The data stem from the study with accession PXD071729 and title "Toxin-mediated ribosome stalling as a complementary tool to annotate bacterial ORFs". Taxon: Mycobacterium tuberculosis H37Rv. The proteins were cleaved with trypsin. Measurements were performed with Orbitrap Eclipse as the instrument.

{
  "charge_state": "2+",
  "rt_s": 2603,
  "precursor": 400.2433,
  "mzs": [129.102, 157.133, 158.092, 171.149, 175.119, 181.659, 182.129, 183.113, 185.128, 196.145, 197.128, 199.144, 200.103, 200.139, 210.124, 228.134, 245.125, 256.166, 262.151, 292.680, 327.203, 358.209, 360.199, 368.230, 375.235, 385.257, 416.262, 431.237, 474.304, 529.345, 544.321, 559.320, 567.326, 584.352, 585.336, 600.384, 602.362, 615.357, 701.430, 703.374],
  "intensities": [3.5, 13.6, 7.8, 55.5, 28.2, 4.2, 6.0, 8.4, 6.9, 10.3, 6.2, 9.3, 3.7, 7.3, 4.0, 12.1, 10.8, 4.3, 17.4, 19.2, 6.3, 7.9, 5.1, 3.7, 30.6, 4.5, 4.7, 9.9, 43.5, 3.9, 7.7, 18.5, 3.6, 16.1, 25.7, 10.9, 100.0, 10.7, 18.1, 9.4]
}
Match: ALALAGGAR
Conf.: 85%
Formula: C34H62N12O10; Theoretical neutral mass: 798.4712 Da; Mass error: +1.1 ppm; Precursor neutral mass: 798.472 Da; Residues whose order the peaks leave open: A1-L2, G6-A8
Peak labels: 175.119 [y(1)]; 360.199 [y(4)]; 431.237 [y(5)]; 544.321 [y(6)]; 615.357 [y(7)]; 185.128 [b(2)]; 256.166 [b(3)]; 158.092 [y(1)-NH3]; 157.133 [a(2)]
Apparently also in the isolation window: VVQVLSR [z=2] - 199.144 [b(2)]; 262.151 [y(2)]; 327.203 [b(3)]; 375.235 [y(3)]; 474.304 [y(4)]; 602.362 [y(5)]; 701.430 [y(6)]